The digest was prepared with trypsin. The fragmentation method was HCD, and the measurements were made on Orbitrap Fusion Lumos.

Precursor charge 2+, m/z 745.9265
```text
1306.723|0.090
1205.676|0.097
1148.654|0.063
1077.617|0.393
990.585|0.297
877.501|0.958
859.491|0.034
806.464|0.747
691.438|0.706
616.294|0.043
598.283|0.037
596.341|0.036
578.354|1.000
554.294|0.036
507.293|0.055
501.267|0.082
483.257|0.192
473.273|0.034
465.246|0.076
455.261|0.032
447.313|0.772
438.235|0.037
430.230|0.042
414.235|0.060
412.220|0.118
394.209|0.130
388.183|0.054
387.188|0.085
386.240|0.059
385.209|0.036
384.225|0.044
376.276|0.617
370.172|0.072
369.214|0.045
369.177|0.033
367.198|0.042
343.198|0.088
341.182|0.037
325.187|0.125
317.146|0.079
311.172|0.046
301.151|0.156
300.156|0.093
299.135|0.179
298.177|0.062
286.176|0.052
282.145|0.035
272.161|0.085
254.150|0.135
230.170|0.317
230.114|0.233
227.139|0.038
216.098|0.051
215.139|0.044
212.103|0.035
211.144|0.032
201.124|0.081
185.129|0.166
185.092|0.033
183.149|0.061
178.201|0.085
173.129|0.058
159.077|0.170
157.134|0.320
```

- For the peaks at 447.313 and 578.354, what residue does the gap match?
  gap=131.041; residue=methionine (M); residue mass=131.040

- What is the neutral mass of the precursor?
  The expression (m/z − 1.00728) × 2 evaluates to 1489.838 Da.

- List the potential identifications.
  AITGASLADIMAK(+229.16) (0.99)

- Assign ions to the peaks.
  a2: 157.13
TG internal: 159.08
SL-CO internal: 173.13
b2: 185.13
SL internal: 201.12
TGA-H2O internal: 212.10
IT internal: 215.14
GAS internal: 216.10
TGA internal: 230.11
intact tag: 230.17
ITG-H2O internal: 254.15
ITG internal: 272.16
b3: 286.18
LAD internal: 300.16
TGAS internal: 317.15
b4-H2O: 325.19
b4: 343.20
y1: 376.28
a5: 386.24
SLAD internal: 387.19
b5: 414.24
y2: 447.31
a6: 473.27
b6-H2O: 483.26
b6: 501.27
y3: 578.35
b7-H2O: 596.34
y4: 691.44
y5: 806.46
y6-H2O: 859.49
y6: 877.50
y7: 990.59
y8: 1077.62
y9: 1148.65
y10: 1205.68
y11: 1306.72

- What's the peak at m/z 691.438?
  m/z 691.438 is y4: the last 4 residues (IMAK), charge 1+.

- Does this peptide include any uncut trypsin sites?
  No site was missed.